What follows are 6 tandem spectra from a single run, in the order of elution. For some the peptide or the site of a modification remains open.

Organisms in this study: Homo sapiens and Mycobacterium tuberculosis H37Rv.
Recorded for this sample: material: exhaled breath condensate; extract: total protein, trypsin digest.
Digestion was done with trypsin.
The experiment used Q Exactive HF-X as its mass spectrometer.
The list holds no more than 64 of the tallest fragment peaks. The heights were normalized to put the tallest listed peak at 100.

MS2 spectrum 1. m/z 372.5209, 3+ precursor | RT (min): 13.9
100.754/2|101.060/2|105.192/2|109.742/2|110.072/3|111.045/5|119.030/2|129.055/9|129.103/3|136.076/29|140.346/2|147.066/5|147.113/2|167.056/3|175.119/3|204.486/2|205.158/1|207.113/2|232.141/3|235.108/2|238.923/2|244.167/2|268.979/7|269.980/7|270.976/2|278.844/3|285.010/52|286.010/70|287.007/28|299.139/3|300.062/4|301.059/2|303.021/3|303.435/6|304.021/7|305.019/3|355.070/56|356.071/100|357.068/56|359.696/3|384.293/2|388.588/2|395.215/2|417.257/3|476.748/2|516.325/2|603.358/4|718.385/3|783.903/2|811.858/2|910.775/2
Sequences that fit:
#1 YYADSVK[Carbamidomethyl]GR (uncertain, 40%)
Annotation: immonium Y 136.08 | y1+ 175.12 | y2+ 232.14 | a2+ 299.14 | y6++ 359.70 | y7++ 395.22 | y3+ 417.26 | y8++ 476.75 | y4+ 516.33 | y5+ 603.36 | y6+ 718.39

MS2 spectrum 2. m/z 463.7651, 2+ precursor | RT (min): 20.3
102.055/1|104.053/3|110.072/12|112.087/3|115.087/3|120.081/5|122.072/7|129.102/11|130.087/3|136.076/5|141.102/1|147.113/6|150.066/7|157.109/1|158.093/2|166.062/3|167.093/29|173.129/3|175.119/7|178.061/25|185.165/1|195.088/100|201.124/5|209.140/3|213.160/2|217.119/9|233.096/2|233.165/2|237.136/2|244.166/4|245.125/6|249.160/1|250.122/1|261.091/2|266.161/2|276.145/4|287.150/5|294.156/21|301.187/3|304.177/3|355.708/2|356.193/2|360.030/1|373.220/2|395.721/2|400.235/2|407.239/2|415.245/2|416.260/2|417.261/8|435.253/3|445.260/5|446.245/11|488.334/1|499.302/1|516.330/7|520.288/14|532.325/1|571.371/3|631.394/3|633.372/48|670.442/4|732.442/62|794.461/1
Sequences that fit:
#1 GHVLFRPT (secure, 99%)
Chemical formula: C43H67N13O10
Precursor mass error: +2.4 ppm
Bonds covered: 6 of 7
Cleavage: one end was not made by the enzyme
Stretches of unproven order: P7-T8
Annotation: y1-H2O+ 102.06 | immonium H 110.07 | immonium R-NH3 112.09 | immonium F 120.08 | a2+ 167.09 | internal VL-CO 185.17 | b2+ 195.09 | internal HV-CO 209.14 | internal VL 213.16 | y2+ 217.12 | internal HV 237.14 | a3+ 266.16 | b3-H2O+ 276.15 | b3+ 294.16 | internal FR 304.18 | b6++ 355.71 | y3-NH3+ 356.19 | y3+ 373.22 | b7-NH3++ 395.72 | b4+ 407.24 | internal LFR 417.26 | y7++ 435.25 | internal VLFR 516.33 | y4+ 520.29 | y5+ 633.37 | y6+ 732.44

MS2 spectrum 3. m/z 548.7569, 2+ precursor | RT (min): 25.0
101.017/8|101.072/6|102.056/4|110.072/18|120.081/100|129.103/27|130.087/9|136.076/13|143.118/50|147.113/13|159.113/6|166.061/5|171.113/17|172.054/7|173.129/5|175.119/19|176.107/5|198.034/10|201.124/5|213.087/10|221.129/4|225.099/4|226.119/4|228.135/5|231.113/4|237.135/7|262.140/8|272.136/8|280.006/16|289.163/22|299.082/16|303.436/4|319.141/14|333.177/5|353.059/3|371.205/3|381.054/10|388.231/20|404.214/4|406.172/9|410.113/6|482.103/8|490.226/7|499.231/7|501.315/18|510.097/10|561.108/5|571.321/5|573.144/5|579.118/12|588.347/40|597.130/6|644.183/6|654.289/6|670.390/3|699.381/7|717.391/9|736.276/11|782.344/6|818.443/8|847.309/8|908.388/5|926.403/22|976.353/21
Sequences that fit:
#1 AVGSGATFSHY (probable, 85%)
Chemical formula: C49H69N13O16
Precursor mass error: +0.7 ppm
Bonds covered: 6 of 10
Cleavage: one end was not made by the enzyme
Stretches of unproven order: A1-V2, G5-A6, T7-F8, H10-Y11
Annotation: immonium H 110.07 | immonium F 120.08 | immonium Y 136.08 | a2+ 143.12 | b2+ 171.11 | b3+ 228.14 | y2+ 319.14 | y3+ 406.17 | y5+ 654.29 | y7+ 782.34 | y9-H2O+ 908.39 | y9+ 926.40

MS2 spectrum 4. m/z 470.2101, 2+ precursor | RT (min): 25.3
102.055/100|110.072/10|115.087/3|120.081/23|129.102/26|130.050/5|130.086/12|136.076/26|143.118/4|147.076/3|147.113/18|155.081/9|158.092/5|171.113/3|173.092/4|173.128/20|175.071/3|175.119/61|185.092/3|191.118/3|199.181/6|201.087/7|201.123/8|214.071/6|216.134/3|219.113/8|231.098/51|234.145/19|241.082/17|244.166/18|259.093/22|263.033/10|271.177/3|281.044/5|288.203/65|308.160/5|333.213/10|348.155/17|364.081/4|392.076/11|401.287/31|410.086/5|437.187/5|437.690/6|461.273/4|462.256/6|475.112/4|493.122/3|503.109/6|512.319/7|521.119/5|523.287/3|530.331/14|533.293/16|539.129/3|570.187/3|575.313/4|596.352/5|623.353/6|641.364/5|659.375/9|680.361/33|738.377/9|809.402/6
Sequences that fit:
#1 EC[Trioxidation]EEIIR (probable, 90%)
Chemical formula: C36H62N10O17S
Precursor mass error: +4.4 ppm
Bonds covered: 5 of 6
Stretches of unproven order: E1-C2
Annotation: a1+ 102.06 | y1-NH3+ 158.09 | y1+ 175.12 | internal EE-CO 231.10 | internal EE-H2O 241.08 | internal EE 259.09 | b2-H2O+ 263.03 | y2-NH3+ 271.18 | b2+ 281.04 | y2+ 288.20 | b3-H2O+ 392.08 | y3+ 401.29 | b3+ 410.09 | y4-H2O+ 512.32 | b4-H2O+ 521.12 | y4+ 530.33 | b4+ 539.13 | y5-H2O+ 641.36 | y5+ 659.38

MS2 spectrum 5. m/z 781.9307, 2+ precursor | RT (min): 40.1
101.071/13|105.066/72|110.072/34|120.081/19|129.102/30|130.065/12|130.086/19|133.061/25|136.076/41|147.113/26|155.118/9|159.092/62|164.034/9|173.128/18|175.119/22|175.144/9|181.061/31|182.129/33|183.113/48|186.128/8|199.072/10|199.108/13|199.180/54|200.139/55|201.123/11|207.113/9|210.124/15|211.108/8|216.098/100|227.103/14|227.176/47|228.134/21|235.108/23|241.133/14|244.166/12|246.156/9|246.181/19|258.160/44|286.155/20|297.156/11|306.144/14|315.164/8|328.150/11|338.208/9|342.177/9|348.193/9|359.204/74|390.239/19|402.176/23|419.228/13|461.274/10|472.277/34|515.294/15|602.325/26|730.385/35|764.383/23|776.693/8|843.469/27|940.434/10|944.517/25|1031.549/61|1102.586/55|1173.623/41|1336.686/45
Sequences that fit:
#1 LIYAASTLQSGVPSR (secure, 99%)
Chemical formula: C69H115N19O22
Precursor mass error: +0.3 ppm
Bonds covered: 11 of 14
Cleavage: one end was not made by the enzyme
Stretches of unproven order: G11-V12, P13-S14
Annotation: immonium Q 101.07 | immonium Y 136.08 | y1+ 175.12 | a2+ 199.18 | b2+ 227.18 | internal YAA 306.14 | y3-NH3+ 342.18 | internal IYA 348.19 | y3+ 359.20 | b3+ 390.24 | internal IYAA 419.23 | b4+ 461.27 | y5+ 515.29 | y6+ 602.33 | y7+ 730.39 | y8+ 843.47 | y9+ 944.52 | y10+ 1031.55 | y11+ 1102.59 | y12+ 1173.62 | y13+ 1336.69

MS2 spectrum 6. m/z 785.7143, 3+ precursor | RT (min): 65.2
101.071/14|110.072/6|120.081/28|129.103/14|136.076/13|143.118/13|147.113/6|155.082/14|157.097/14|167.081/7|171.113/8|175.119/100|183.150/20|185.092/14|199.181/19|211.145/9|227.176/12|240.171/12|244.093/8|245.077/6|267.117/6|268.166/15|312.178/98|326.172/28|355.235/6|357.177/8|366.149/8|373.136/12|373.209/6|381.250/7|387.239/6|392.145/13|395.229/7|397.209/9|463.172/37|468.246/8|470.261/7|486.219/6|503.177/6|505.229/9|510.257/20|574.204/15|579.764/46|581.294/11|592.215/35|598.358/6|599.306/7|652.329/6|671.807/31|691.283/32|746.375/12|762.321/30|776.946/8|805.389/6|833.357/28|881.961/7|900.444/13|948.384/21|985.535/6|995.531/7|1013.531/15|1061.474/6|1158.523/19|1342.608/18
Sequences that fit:
#1 LLQDEFPGIPSPLDAAVEC[Trioxidation]HR (probable, 90%)
Chemical formula: C102H159N27O35S
Precursor mass error: -0.1 ppm
Bonds covered: 17 of 20
Stretches of unproven order: P7-G8, P10-S11
Annotation: immonium Q 101.07 | immonium H 110.07 | immonium F 120.08 | internal GI-CO 143.12 | internal PG 155.08 | internal PS-CO 157.10 | internal PS-H2O 167.08 | internal GI 171.11 | y1+ 175.12 | internal IP-CO 183.15 | internal PS 185.09 | a2+ 199.18 | internal IP 211.15 | b2+ 227.18 | internal QD 244.09 | internal DE 245.08 | internal PGI 268.17 | y2+ 312.18 | internal PLD 326.17 | b3+ 355.24 | internal LQD 357.18 | internal QDE 373.14 | internal DEF 392.15 | internal IPSP 395.23 | internal PLDA 397.21 | y3+ 463.17 | internal PLDAA 468.25 | b4+ 470.26 | internal LQDE 486.22 | internal PSPLD 510.26 | y4-H2O+ 574.20 | y10++ 579.76 | b5-H2O+ 581.29 | y4+ 592.22 | b5+ 599.31 | y12++ 671.81 | y5+ 691.28 | b6+ 746.38 | y6+ 762.32 | y15++ 805.39 | y7+ 833.36 | b8+ 900.44 | y8+ 948.38 | a9+ 985.54 | b9+ 1013.53 | y9+ 1061.47 | y10+ 1158.52 | y12+ 1342.61